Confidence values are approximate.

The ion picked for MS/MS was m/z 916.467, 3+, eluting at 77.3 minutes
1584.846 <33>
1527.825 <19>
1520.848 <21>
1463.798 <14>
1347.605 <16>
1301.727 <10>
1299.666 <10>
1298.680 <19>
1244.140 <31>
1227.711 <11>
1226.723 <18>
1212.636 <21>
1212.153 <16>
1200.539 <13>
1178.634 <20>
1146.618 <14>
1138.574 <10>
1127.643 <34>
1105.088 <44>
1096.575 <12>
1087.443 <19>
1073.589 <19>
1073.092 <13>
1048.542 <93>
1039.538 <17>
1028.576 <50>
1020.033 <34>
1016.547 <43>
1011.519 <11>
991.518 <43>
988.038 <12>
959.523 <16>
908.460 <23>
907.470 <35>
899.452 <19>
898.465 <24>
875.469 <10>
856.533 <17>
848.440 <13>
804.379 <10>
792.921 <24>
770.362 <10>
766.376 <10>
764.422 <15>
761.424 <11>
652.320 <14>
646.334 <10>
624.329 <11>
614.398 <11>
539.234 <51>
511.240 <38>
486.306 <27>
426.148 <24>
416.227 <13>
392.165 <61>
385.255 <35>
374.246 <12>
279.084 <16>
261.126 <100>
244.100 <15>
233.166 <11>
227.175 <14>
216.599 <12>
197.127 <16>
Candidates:
1. IM[Oxidation]MFIGGPATQGPGM[Oxidation]VVGDELKTPIR	firm, 99%
Elemental formula: C120H199N31O36S3; Calculated mass: 2746.3856 Da; Intensity explained: 77%; Bonds covered: 16 of 25; Protein match: Protein transport protein Sec23A (Sec23a, Q01405); Residues: 286-311; Protein's organism: Mus musculus
Ion assignments:
y3: 385.255
y4: 486.306
y5: 614.398
y7: 856.533
y9: 1028.576
y10: 1127.643
y11: 1226.723
y14: 1527.825
y14++: 764.422
y15: 1584.846
y15++: 792.921
y17++: 907.470
y19++: 991.518
y20++: 1020.033
y21++: 1048.542
y22++: 1105.088
y23++: 1178.634
y24++: 1244.140
b2: 261.126
b3: 392.165
b4: 539.234
b5: 652.320
b7: 766.376
y15-CH4SO: 1520.848
y16-NH3++: 848.440
y17-H2O++: 898.465
y19-CH4SO++: 959.523
y20-CH4SO++: 988.038
y20-NH3++: 1011.519
y21-CH4SO++: 1016.547
y21-H2O++: 1039.538
y22-CH4SO++: 1073.092
y22-NH3++: 1096.575
y23-CH4SO++: 1146.618
b2-CH4SO: 197.127
a4: 511.240
a5: 624.329
internal M[Oxidation]M: 279.084
internal M[Oxidation]MF: 426.148
y22-CH4SO++ 13C: 1073.589

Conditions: Species of origin: Mus musculus. Sample conditions: strain: C57BL/6; material: jejunum enterocytes. The proteins underwent trypsin digestion. The fragments were produced by HCD.